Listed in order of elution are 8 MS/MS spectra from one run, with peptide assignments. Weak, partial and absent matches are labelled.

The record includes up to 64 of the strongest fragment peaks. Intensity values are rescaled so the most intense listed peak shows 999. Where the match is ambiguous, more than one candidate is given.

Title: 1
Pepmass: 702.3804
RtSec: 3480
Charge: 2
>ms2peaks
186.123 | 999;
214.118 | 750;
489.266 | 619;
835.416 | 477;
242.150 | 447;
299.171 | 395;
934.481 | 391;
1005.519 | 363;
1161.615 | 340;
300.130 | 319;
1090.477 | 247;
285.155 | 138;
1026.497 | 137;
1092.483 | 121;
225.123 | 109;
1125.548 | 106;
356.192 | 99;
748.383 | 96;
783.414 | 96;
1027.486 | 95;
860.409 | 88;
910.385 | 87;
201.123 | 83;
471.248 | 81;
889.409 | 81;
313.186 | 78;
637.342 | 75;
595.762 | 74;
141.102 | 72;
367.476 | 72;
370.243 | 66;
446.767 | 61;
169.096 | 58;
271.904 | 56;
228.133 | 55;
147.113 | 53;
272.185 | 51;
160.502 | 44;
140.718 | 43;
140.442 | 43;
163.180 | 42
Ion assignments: y1 +K (147.11), y5 (489.27), y8 +STA (748.38), y9 +S (835.42), y10 +V (934.48), y11 +A (1005.52), y13 +GV (1161.62), b2 +IQ (242.15), b3 +G (299.17), y2-H2O (186.12), b2-NH3 (225.12), internal-AP-CO (141.10), internal-AP (169.10), internal-GVA (228.13), internal-QGV (285.16), internal-QGVA (356.19)
Candidates, best first:
* IQGVAVSSTAPTSGK with an M+1 precursor (almost certain, 99%)

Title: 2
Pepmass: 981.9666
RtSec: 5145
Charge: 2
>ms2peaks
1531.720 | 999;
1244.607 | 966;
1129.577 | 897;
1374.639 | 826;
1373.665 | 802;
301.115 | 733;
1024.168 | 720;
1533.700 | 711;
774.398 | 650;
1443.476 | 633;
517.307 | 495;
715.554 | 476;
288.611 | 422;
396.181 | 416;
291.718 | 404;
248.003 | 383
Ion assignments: y4 (517.31), y7 +DAA (774.40), y11 (1129.58), y12 +N(deam) (1244.61), y13 +E (1373.67), y15 +SA (1531.72), b4-H2O (301.12)
Candidates, best first:
* GSSSISAEN(deam)GQGIDAAQLEK (highly likely, 90%)

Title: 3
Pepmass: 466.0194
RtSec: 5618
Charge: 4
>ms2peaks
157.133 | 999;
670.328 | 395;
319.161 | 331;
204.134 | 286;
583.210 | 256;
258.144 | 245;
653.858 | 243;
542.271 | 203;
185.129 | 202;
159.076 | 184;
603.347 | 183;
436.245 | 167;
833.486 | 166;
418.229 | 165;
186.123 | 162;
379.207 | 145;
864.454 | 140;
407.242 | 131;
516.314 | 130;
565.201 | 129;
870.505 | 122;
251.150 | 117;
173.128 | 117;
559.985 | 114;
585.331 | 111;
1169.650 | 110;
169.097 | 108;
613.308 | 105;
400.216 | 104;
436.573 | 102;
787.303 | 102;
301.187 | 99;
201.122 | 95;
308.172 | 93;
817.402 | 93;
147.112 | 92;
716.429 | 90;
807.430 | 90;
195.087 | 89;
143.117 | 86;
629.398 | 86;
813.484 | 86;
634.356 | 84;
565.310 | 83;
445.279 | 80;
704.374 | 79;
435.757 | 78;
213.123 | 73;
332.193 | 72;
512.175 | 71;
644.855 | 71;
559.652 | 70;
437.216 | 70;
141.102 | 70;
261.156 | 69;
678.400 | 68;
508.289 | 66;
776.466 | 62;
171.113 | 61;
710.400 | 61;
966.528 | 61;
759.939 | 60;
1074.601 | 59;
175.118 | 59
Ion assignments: y1 +K (147.11), y2 +G (204.13), y5 +K(cm)VN (603.35), y6 +I (716.43), y7 +P (813.48), y7²⁺ (407.24), y8 +G (870.51), y8²⁺ (435.76), y11 +GLE (1169.65), y11²⁺ (585.33), y12²⁺ +H (653.86), y12³⁺ (436.25), y13²⁺ +I (710.40), y14²⁺ +V (759.94), y16³⁺ +SA (559.65), b2 +AI (185.13), y2-H2O (186.12), y4-NH3 (400.22), y12-H2O²⁺ (644.86), a2 (157.13), internal-SAV (258.14), internal-IHG (308.17), internal-HGLE (437.22), y16³⁺+i (559.99)
Candidates, best first:
* AISAVIHGLEGPIK(cm)VNGK (more likely than not, 75%)
* none of these (less likely, 25%)

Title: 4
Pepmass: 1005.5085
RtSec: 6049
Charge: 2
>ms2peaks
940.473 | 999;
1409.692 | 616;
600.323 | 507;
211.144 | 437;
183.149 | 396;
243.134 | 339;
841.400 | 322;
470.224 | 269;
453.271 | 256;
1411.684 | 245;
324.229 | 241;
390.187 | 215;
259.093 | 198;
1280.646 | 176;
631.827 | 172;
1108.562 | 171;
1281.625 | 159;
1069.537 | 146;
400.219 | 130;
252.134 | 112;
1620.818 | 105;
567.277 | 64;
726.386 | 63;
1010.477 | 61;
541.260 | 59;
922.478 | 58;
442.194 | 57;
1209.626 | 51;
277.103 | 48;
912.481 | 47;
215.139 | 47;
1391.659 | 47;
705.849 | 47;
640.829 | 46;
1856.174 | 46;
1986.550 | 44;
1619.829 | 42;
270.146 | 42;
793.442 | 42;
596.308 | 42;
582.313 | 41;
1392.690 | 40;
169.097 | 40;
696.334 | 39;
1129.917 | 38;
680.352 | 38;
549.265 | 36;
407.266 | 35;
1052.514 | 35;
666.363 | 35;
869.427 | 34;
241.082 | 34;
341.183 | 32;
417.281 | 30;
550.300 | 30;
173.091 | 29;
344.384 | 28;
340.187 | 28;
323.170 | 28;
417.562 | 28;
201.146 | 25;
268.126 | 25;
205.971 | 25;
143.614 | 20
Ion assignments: y2 +EE (277.10), y3 +I (390.19), y5 +PI (600.32), y10 (1069.54), b4 (400.22), b9 (841.40), b10 +V (940.47), b12 +PA (1108.56), b14 +TA (1280.65), b14²⁺ (640.83), b15 +E (1409.69), b17 +PI (1619.83), y2-H2O (259.09), y5-H2O (582.31), b6-NH3 (567.28), b13-H2O²⁺ (596.31), b14-H2O²⁺ (631.83), a10 (912.48), internal-AP (169.10), internal-AT (173.09), internal-PI-CO (183.15), internal-PI (211.14), internal-IE-CO (215.14), internal-IE (243.13), internal-PAT-H2O (252.13), internal-PAT (270.15), internal-PII (324.23), internal-EPI (340.19), internal-PATA (341.18), internal-PSAAD (442.19), internal-EPII (453.27), internal-PATAE (470.22), internal-PSAADV (541.26)
Candidates, best first:
* KAEAPSAADVPATAEPIIEE with an M+1 precursor (almost certain, 99%)

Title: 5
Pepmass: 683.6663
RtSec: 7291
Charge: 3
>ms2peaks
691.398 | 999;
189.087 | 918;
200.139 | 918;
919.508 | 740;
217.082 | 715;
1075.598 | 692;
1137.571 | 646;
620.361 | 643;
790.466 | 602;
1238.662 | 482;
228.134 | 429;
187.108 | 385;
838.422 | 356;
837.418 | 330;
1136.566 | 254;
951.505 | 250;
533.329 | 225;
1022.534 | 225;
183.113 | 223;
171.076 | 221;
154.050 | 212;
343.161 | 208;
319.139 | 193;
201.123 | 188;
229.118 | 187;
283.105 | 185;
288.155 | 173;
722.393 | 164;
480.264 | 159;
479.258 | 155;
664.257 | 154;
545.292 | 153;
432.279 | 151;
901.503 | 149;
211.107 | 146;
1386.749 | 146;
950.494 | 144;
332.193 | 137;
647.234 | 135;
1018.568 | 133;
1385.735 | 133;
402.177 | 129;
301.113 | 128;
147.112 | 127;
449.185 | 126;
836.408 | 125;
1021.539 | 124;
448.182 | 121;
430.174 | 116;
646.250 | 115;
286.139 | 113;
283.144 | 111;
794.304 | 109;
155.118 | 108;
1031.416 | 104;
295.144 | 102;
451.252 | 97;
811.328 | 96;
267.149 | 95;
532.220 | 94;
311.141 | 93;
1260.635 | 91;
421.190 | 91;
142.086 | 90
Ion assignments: y1 +K (147.11), y3 +K(cm)V (432.28), y4 +T (533.33), y5 +S (620.36), y6 +A (691.40), y7 +V (790.47), y8 +E (919.51), y9 +V (1018.57), y10 +G (1075.60), y11 +Y (1238.66), y12 +F (1385.74), b2 +SE (217.08), b6 (664.26), b7 +F (811.33), b9 +YG (1031.42), y8-H2O (901.50), y8-H2O²⁺ (451.25), b6-H2O (646.25), b6-NH3 (647.23), b7-NH3 (794.30), a2 (189.09), internal-VE-CO (201.12), internal-VE-H2O (211.11), internal-VE (229.12), internal-FF-CO (267.15), internal-EGN-H2O (283.11), internal-FY-CO (283.14), internal-GVE (286.14), internal-TK(cm) (288.16), internal-FF (295.14), internal-EGN (301.11), internal-FY (311.14), internal-GNF (319.14), internal-EGNF (448.18), y12+i (1386.75)
Candidates, best first:
* SEEGNFFYGVEVASTK(cm)VK (more likely than not, 70%)
* none of these (less likely, 30%)

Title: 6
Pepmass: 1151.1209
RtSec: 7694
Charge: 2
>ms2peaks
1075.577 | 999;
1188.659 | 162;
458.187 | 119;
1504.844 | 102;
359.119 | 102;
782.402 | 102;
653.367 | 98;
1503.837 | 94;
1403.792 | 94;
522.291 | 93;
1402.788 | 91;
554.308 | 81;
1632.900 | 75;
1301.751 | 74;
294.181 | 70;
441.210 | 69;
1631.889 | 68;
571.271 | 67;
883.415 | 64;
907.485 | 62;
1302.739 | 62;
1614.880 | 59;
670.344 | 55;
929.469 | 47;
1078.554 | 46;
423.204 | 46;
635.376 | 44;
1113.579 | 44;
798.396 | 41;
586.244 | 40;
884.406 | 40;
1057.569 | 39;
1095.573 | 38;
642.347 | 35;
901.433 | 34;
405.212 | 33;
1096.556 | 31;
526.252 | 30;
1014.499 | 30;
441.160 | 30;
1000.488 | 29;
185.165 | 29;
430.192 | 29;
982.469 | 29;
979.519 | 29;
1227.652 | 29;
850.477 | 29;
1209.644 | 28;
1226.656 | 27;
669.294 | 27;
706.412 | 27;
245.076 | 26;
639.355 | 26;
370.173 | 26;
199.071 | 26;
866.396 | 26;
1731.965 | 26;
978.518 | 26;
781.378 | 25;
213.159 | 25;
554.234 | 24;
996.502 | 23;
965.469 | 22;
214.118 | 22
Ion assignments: y2 +FK (294.18), y4 +VE (522.29), y5 +I (635.38), y6 +A (706.41), y9 +GGS (907.49), y10 +A (978.52), y11 +P (1075.58), y12 +I (1188.66), y13 +L (1301.75), y14 +T (1402.79), y15 +T (1503.84), y16 +Q (1631.89), b2 +LV (213.16), b5 +N(deam)EN (571.27), b6 +V (670.34), b7 +Q (798.40), b9 +TT (1000.49), b10 +L (1113.58), b11 +I (1226.66), y3-H2O (405.21), y11-H2O (1057.57), y16-NH3 (1614.88), b7-NH3 (781.38), b9-H2O (982.47), b10-H2O (1095.57), b10-NH3 (1096.56), b11-NH3 (1209.64), a2 (185.17), a6 (642.35), internal-NV (214.12), internal-N(deam)E (245.08), internal-N(deam)EN (359.12), internal-PAGGS (370.17), internal-PAGGSA (441.21), internal-VN(deam)EN (458.19), y10+i (979.52), b11+i (1227.65), y14+i (1403.79), y15+i (1504.84), y16+i (1632.90)
Candidates, best first:
* LVN(deam)ENVQTTLIPAGGSAIVEFK (about even, 55%)
* LVNEN(deam)VQTTLIPAGGSAIVEFK (about even, 40%)

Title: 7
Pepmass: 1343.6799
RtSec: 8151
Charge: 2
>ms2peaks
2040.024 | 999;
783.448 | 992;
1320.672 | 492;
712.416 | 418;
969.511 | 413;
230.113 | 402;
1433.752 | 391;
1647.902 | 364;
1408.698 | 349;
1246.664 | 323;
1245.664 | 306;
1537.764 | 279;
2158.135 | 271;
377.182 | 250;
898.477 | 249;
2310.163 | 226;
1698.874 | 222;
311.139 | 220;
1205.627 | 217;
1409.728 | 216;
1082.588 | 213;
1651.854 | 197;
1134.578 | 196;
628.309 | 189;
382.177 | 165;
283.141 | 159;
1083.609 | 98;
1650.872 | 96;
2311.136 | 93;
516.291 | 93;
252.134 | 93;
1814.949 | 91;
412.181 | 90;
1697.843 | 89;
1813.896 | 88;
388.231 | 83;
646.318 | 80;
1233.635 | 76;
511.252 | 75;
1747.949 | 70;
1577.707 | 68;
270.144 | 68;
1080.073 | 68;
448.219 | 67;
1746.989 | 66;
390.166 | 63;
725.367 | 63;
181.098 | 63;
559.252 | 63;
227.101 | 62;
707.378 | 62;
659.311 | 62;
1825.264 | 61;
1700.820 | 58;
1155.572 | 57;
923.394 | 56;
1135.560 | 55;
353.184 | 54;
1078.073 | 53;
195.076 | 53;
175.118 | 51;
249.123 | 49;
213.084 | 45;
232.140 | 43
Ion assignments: y1 +R (175.12), y2 +G (232.14), y4 +GV (388.23), y5 +Q (516.29), y7 +PV (712.42), y8 +A (783.45), y9 +D (898.48), y10 +A (969.51), y11 +L (1082.59), y12 +Y (1245.66), y13 +Y (1408.70), y14 +E (1537.76), y15 +L (1650.87), y16 +Y (1813.90), y18 +PE (2040.02), b2 +TQ (230.11), b3 +F (377.18), b6 +PTA (646.32), b2-NH3 (213.08), b6-H2O (628.31), b7-H2O (725.37), internal-PE (227.10), internal-PTA-H2O (252.13), internal-PTA (270.14), internal-PEY (390.17), internal-YYLA (511.25), y12+i (1246.66)
Candidates, best first:
* TQFPTAPEYLEYYLADAPVQGVGR with an M+1 precursor (highly likely, 90%)

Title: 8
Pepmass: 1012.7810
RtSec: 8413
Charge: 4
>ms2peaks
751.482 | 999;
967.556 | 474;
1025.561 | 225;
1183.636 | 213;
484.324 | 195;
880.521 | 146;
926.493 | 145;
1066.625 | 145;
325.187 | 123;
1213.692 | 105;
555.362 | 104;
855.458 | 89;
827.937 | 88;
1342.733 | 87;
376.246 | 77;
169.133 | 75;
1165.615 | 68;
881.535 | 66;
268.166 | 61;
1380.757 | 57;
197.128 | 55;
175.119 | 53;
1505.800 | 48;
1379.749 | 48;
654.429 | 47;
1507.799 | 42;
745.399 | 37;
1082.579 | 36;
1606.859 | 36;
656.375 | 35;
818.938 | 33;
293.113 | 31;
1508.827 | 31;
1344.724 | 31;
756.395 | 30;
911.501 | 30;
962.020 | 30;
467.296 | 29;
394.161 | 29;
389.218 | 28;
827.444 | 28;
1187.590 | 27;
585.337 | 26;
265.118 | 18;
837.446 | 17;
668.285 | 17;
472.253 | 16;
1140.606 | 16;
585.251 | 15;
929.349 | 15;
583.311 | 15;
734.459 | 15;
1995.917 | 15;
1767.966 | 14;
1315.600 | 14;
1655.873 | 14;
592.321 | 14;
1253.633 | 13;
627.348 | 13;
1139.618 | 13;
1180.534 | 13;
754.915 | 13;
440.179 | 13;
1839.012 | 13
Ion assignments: y1 +R (175.12), y4 +PVI (484.32), y5 +A (555.36), y6 +V (654.43), y7 +P (751.48), y7²⁺ (376.25), y8 +E (880.52), y9 +S (967.56), y10 +V (1066.63), y11 +F (1213.69), y12 +E (1342.73), y13 +Y (1505.80), y14 +T (1606.86), b6 (627.35), b7 +E (756.40), b8 +V (855.46), b9 +A (926.49), b10 +V (1025.56), b11 +G (1082.58), b12 +T (1183.64), b12²⁺ (592.32), b14 +PV (1379.75), b15 +Q (1507.80), b16²⁺ +F (827.94), b17 +L (1767.97), b18 +A (1839.01), y4-NH3 (467.30), y7-NH3 (734.46), b8-H2O (837.45), b12-H2O (1165.62), b12-H2O²⁺ (583.31), b15-H2O²⁺ (745.40), b16-H2O²⁺ (818.94), b18-NH3²⁺ (911.50), b19-NH3²⁺ (962.02), internal-PV-CO (169.13), internal-PV (197.13), internal-TY (265.12), internal-PVA (268.17), internal-YE (293.11), internal-PVQ (325.19), internal-QFL (389.22), internal-TYE (394.16), internal-YEF (440.18), internal-PVQF (472.25), internal-PVQFL (585.34), internal-PVQFLA (656.38), b14+i (1380.76)
Candidates, best first:
* KLQGAEEVAVGTPVQFLATLDSDATYEFVSEPVAPVIR with an M+1 precursor (almost certain, 99%)

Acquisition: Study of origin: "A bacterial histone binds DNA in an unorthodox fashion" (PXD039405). The sample: organism: Bdellovibrio bacteriovorus; material: cells; extract: whole cell extract; method: Q Exactive, HCD, 120 min gradient. Digestion enzyme: trypsin. Fragmentation used: HCD.